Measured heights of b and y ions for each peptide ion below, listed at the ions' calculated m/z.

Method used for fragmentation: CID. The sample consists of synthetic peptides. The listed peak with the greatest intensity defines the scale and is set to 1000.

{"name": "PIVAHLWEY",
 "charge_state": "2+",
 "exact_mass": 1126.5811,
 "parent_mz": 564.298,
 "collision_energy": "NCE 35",
 "data": [[182.081, 153, "y1"], [211.144, 82, "b2"], [310.213, 71, "b3"], [311.124, 59, "y2"], [316.200, 71, "b6++"], [381.250, 24, "b4"], [409.695, 82, "y6++"], [459.229, 47, "y7++"], [473.761, 1000, "b8++"], [497.203, 141, "y3"], [515.771, 47, "y8++"], [518.309, 106, "b5"], [610.287, 24, "y4"], [631.393, 212, "b6"], [747.346, 24, "y5"], [817.472, 259, "b7"], [818.383, 165, "y6"], [917.452, 188, "y7"], [946.515, 294, "b8"], [1030.536, 35, "y8"]]}

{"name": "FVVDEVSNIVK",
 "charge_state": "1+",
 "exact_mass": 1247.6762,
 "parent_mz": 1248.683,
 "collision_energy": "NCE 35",
 "data": [[461.239, 50, "b4"], [473.308, 110, "y4"], [560.340, 360, "y5"], [590.282, 210, "b5"], [659.409, 230, "y6"], [689.350, 200, "b6"], [776.383, 70, "b7"], [788.451, 450, "y7"], [890.425, 180, "b8"], [903.478, 180, "y8"], [1002.547, 180, "y9"], [1003.509, 1000, "b9"], [1101.615, 20, "y10"], [1102.578, 180, "b10"]]}

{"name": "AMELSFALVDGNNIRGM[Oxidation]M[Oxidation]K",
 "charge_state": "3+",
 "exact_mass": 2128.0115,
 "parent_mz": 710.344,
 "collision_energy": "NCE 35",
 "data": [[203.085, 20, "b2"], [332.127, 60, "b3"], [445.212, 50, "b4"], [498.205, 20, "y4"], [526.752, 80, "y9++"], [532.244, 50, "b5"], [584.266, 140, "y10++"], [633.800, 120, "y11++"], [679.312, 40, "b6"], [690.342, 130, "y12++"], [725.861, 260, "y13++"], [750.349, 30, "b7"], [799.395, 360, "y14++"], [842.911, 260, "y15++"], [844.925, 20, "b16++"], [863.433, 30, "b8"], [899.453, 400, "y16++"], [962.502, 20, "b9"], [963.974, 1000, "y17++"], [1077.529, 10, "b10"]]}

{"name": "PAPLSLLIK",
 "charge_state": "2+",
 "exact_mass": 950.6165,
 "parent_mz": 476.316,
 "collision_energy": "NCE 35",
 "data": [[169.097, 180, "b2"], [260.197, 20, "y2"], [379.234, 20, "b4"], [392.271, 1000, "y7++"], [427.789, 40, "y8++"], [466.266, 30, "b5"], [573.397, 50, "y5"], [686.481, 30, "y6"], [692.434, 50, "b7"], [783.534, 920, "y7"], [805.518, 20, "b8"], [854.571, 30, "y8"]]}

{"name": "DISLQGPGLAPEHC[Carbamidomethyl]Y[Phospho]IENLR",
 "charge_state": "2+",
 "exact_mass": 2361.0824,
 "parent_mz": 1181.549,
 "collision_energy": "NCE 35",
 "data": [[402.246, 60, "y3"], [531.289, 50, "y4"], [557.293, 10, "b5"], [644.373, 40, "y5"], [705.797, 100, "y10++"], [741.316, 80, "y11++"], [768.389, 20, "b8"], [797.858, 10, "y12++"], [826.369, 120, "y13++"], [874.895, 220, "y14++"], [881.473, 60, "b9"], [887.402, 30, "y6"], [903.406, 310, "y15++"], [916.408, 30, "b16++"], [952.510, 110, "b10"], [967.435, 50, "y16++"], [980.929, 20, "b17++"], [1023.977, 90, "y17++"], [1047.433, 110, "y7"], [1049.563, 20, "b11"], [1067.493, 170, "y18++"], [1094.493, 40, "b19++"], [1124.035, 620, "y19++"], [1184.492, 30, "y8"], [1313.534, 50, "y9"], [1315.664, 80, "b13"], [1410.587, 1000, "y10"], [1475.695, 30, "b14"], [1481.624, 300, "y11"], [1594.708, 70, "y12"], [1651.730, 40, "y13"], [1718.724, 20, "b15"], [1748.783, 70, "y14"], [1805.804, 40, "y15"], [1831.808, 30, "b16"], [1960.851, 30, "b17"]]}

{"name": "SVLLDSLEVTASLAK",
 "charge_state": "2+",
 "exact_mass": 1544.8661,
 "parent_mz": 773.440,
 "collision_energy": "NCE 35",
 "data": [[218.150, 20, "y2"], [300.192, 220, "b3"], [331.234, 100, "y3"], [413.276, 170, "b4"], [418.266, 450, "y4"], [489.303, 470, "y5"], [528.303, 130, "b5"], [590.351, 630, "y6"], [615.335, 140, "b6"], [623.848, 30, "y12++"], [680.390, 550, "y13++"], [689.419, 530, "y7"], [728.419, 280, "b7"], [729.924, 20, "y14++"], [818.462, 1000, "y8"], [857.461, 240, "b8"], [931.546, 330, "y9"], [956.530, 270, "b9"], [1018.578, 490, "y10"], [1057.578, 270, "b10"], [1128.615, 190, "b11"], [1133.605, 970, "y11"], [1215.647, 140, "b12"], [1246.689, 370, "y12"], [1328.731, 30, "b13"], [1359.773, 150, "y13"], [1399.768, 150, "b14"]]}

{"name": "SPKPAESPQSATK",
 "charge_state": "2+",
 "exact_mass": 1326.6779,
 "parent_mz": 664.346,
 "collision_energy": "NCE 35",
 "data": [[248.160, 20, "y2"], [313.187, 70, "b3"], [406.230, 10, "y4"], [508.256, 90, "y10++"], [572.304, 1000, "y11++"], [591.293, 10, "b12++"], [610.320, 50, "b6"], [620.830, 20, "y12++"], [631.341, 50, "y6"], [697.352, 20, "b7"], [718.373, 80, "y7"], [847.416, 30, "y8"], [918.453, 50, "y9"], [1015.505, 570, "y10"], [1080.532, 20, "b11"], [1143.600, 20, "y11"], [1181.580, 10, "b12"]]}